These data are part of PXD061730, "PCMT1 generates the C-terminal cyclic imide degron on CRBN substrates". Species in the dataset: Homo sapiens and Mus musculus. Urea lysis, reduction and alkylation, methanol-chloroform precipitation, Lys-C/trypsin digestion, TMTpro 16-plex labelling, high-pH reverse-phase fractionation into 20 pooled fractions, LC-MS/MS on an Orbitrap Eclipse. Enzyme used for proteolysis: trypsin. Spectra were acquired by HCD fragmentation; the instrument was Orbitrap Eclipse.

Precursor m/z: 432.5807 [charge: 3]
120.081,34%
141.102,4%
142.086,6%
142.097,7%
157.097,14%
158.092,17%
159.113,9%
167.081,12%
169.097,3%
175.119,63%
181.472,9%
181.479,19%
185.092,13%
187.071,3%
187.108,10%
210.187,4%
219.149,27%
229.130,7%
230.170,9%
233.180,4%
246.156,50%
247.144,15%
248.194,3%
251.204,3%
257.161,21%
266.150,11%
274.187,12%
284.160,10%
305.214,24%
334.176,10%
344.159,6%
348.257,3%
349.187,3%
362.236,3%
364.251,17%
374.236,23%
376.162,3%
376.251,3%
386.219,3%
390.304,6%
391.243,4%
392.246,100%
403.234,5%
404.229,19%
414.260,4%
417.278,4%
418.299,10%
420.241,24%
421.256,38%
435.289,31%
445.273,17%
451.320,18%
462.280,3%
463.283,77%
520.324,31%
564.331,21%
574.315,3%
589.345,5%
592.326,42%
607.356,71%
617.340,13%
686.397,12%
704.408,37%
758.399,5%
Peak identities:
- y1+, 175.119
- y2+, 274.187
- y3+, 421.256
- y4+, 520.324
- y5+, 607.356
- y6+, 704.408
- b1+, 392.246
- b2+, 463.283
- b3+, 592.326
- y1-NH3+, 158.092
- y2-NH3+, 257.161
- y3-NH3+, 404.229
- y5-H2O+, 589.345
- y6-H2O+, 686.397
- b2-H2O+, 445.273
- b3-H2O+, 574.315
- b5-H2O+, 758.399
- a1+, 364.251
- a2+, 435.289
- a3+, 564.331
- internal PS-CO, 157.097
- internal SV-CO, 159.113
- internal PS-H2O, 167.081
- internal SV-H2O, 169.097
- internal PS, 185.092
- internal SV, 187.108
- internal VF-CO, 219.149
- internal VF, 247.144
- internal PSV-H2O, 266.150
- internal PSV, 284.160
- internal SVF, 334.176
- imm(F), 120.081
- intact tag, 305.214
Top hit: (+304.21)-SAEPSVFVR
Est. probability: 0.99
Mods: a TMTpro tag on the N-terminus | Calculated mass: 1294.7206 Da | Error: -0.2 ppm | Share of listed intensity explained: 76% | Cleavages seen: 8 of 8 | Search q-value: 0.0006 | Measured neutral mass: 1294.720 Da | Order not fixed by the main ion series: none